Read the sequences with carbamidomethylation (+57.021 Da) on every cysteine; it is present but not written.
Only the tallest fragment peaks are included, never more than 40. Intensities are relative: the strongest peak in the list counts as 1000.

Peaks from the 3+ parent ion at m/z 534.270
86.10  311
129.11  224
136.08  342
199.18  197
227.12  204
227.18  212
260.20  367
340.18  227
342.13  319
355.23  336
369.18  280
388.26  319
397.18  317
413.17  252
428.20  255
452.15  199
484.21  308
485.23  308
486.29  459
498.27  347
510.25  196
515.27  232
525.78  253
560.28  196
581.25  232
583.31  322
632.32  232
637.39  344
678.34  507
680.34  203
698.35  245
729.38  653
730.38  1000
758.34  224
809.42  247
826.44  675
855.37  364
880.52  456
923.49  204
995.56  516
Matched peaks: y_8+ 826.44; y_7+ 729.38; immonium Y 136.08; b_3+ 355.23; y_4+ 388.26; immonium L/I 86.10; int PEDA 413.17; b_4+ 515.27; y_6+ 632.32; b_6-NH3+ 758.34; b_2+ 227.18; y_9+ 923.49; a_2+ 199.18
Call: LLQCYPPPEDAAVK
Certainty: very high, 99%
Molecular formula: C72H113N17O22S; Calculated monoisotopic mass: 1599.7967 Da; Intensity explained: 32%; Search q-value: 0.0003; Protein match: AP-2 complex subunit alpha-1 (AP2A1, O95782); Protein positions: 264-277

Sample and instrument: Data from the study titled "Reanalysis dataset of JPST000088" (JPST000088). Biological source: Homo sapiens. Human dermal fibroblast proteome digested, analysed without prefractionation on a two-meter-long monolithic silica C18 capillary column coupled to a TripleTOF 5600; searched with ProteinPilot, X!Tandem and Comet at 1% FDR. Cleavage enzyme: trypsin. What were the spectra measured on? TripleTOF 5600.